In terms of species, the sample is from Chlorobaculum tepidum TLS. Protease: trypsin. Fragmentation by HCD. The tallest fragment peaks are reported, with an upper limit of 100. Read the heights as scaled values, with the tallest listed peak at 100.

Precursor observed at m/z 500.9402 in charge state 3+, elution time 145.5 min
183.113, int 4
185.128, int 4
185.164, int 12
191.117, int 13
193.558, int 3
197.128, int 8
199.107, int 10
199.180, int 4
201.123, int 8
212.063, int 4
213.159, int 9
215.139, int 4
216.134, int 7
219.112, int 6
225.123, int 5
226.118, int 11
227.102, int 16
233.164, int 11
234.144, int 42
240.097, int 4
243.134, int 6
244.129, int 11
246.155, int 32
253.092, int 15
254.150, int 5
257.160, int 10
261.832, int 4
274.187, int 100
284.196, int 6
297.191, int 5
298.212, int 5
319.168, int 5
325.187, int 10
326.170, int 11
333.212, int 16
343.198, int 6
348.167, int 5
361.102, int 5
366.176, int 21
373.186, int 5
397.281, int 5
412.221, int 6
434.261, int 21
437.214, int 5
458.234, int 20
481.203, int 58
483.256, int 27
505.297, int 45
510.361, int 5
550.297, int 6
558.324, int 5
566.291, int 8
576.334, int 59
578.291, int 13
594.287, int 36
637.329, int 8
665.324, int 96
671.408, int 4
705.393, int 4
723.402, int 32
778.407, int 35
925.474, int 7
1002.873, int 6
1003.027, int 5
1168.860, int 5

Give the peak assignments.
y2 +SK at 234.144, y3 +V at 333.212, y4 +T at 434.261, y5 +A at 505.297, y6 +A at 576.334, y7 +F at 723.402, b3 +DIH at 366.176, b4 +D at 481.203, b5 +I at 594.287, b6 +A at 665.324, b7 +L at 778.407, b8 +F at 925.474, y2-H2O at 216.134, y6-H2O at 558.324, y7-H2O at 705.393, b3-H2O at 348.167, a2 at 201.123, a5 at 566.291, a6 at 637.329, int(IA) at 185.128, int(FA-CO) at 191.117, int(FA) at 219.112, int(AAT-H2O) at 226.118, int(AAT) at 244.129, int(HD) at 253.092, int(IAL) at 298.212, int(AATV) at 343.198, int(HDIA) at 437.214

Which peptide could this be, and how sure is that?
DIHDIALFAATVSK, probability 99%

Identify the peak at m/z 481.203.
That peak, m/z 481.203, is b4: the first 4 residues (DIHD), charge 1+.

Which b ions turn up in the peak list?
b3, b4, b5, b6, b7 and b8.

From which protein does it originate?
Divinyl chlorophyllide a 8-vinyl-reductase, chloroplastic (CT0995, Q8KDQ0), residues 254 to 267.